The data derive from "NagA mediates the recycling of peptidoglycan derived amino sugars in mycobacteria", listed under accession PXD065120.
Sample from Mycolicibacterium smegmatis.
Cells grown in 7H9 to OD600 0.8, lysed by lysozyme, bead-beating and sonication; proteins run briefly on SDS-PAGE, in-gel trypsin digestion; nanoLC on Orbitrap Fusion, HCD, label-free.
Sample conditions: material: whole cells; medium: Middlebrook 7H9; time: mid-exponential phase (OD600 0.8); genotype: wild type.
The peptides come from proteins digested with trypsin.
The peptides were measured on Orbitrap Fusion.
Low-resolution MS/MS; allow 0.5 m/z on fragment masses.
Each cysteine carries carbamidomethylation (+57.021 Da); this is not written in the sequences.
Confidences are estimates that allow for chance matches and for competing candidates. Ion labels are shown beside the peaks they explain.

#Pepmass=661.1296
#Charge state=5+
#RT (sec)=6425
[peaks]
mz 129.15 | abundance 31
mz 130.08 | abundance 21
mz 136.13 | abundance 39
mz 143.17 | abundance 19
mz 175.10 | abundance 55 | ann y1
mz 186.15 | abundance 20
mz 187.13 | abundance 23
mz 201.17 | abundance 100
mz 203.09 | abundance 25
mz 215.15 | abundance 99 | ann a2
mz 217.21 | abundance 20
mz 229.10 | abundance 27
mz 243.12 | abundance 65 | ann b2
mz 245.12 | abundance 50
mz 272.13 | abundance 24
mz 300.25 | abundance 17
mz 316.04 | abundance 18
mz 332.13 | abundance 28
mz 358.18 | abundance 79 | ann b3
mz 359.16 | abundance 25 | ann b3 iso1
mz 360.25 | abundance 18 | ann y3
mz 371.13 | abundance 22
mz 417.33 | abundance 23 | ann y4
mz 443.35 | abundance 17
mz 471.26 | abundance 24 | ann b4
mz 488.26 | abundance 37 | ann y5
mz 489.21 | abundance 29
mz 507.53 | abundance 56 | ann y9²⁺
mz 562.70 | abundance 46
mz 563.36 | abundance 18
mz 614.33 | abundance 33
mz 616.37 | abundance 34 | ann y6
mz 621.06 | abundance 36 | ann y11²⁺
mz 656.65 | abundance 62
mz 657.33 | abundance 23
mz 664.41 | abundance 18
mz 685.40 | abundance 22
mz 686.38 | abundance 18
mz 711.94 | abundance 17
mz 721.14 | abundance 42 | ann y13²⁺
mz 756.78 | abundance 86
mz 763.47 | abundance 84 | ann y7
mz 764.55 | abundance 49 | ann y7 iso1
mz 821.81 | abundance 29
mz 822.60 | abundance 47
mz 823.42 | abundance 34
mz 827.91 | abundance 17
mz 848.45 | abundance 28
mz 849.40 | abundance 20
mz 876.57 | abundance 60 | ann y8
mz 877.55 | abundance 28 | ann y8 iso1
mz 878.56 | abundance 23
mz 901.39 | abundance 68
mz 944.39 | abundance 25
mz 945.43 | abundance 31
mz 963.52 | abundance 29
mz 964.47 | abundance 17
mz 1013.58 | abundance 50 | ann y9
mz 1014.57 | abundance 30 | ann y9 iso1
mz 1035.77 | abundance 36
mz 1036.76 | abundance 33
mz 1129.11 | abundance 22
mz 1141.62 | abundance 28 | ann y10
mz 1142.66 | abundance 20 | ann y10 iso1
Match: IEDLMSDELGKADELMAEAVQHLFQAGGKR
Confidence in the match: 99%
Modified residues: none
Chemical formula: C141H229N39O48S2
Explained intensity: 41%
Bond coverage: 14 of 29
Precursor neutral mass: 3300.612 Da
Order not shown by the fragments: I1-E2, M5-A17, E18-A19, G28-K29